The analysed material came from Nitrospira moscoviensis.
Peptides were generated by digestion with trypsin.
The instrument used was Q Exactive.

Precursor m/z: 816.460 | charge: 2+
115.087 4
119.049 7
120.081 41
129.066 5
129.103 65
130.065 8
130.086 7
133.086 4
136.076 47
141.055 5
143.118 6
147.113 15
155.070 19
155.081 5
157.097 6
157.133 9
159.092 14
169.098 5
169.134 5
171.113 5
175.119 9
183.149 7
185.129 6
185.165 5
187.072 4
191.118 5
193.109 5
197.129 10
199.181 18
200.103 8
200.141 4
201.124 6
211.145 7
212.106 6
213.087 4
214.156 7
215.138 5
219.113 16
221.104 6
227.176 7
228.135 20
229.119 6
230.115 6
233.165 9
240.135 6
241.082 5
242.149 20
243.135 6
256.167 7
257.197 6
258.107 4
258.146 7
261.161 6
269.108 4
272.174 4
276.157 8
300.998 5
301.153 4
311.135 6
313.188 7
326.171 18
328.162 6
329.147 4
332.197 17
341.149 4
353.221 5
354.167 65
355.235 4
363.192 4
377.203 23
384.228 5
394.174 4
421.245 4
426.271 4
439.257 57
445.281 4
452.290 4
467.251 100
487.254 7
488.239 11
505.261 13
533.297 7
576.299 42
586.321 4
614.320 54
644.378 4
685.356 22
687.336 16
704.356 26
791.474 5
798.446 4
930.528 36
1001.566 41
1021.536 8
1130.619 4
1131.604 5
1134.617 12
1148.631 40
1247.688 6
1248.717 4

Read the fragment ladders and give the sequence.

For precursor m/z 816.460 and charge 2+: neutral mass 1630.905 Da.

y series | from C-terminus | start H2O + H+ (19.018):
y1 147.113: +128.095 = K
y2 276.157: +129.044 = E
y3 377.203: +101.046 = T
y4 505.261: +128.058 = Q
y5 576.299: +71.038 = A
y6 704.356: +128.057 = Q
y8 930.528: +226.172 = maybe L/I + L/I
y9 1001.566: +71.038 = A
y10 1148.631: +147.065 = F
From the final y ion to the full peptide (MH+): 483.28 = a stretch that the mass alone does not identify

That gives (483.28 Da)FA(226.172 Da)QAQTEK; these steps do not settle the rest.

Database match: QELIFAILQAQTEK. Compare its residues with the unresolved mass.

QELI accounts for the 483.28 gap (calc. 483.269).
IL accounts for the 226.172 gap (calc. 226.168).
The whole peptide comes to 1630.893 Da, against 1630.905 measured.

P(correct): 99%
Marked peaks: 120.08 is imm(F); 129.10 is y1-H2O; 130.09 is y1-NH3; 147.11 is y1; 157.13 is int. AI-CO; 185.13 is int. AI; 191.12 is int. FA-CO; 199.18 is int. LI-CO; 200.10 is int. QA; 214.16 is int. LQ-CO; 215.14 is int. EL-CO; 219.11 is int. FA; 227.18 is int. LI; 230.12 is a2; 233.17 is int. IF-CO; 241.08 is b2-NH3; 242.15 is int. LQ; 243.14 is int. EL; 258.11 is b2; 258.15 is y2-H2O; 261.16 is int. IF; 276.16 is y2; 301.15 is int. AQT; 313.19 is int. LQA; 328.16 is int. QAQ; 332.20 is int. IFA; 354.17 is b3-NH3; 355.24 is int. ILQ; 377.20 is y3; 426.27 is int. AILQ; 445.28 is int. LIFA; 467.25 is b4-NH3; 487.25 is y4-H2O; 488.24 is y4-NH3; 505.26 is y4; 576.30 is y5; 614.32 is b5-NH3; 685.36 is b6-NH3; 687.34 is y6-NH3; 704.36 is y6; 798.45 is b7-NH3; 930.53 is y8; 1001.57 is y9; 1130.62 is y10-H2O; 1131.60 is y10-NH3; 1148.63 is y10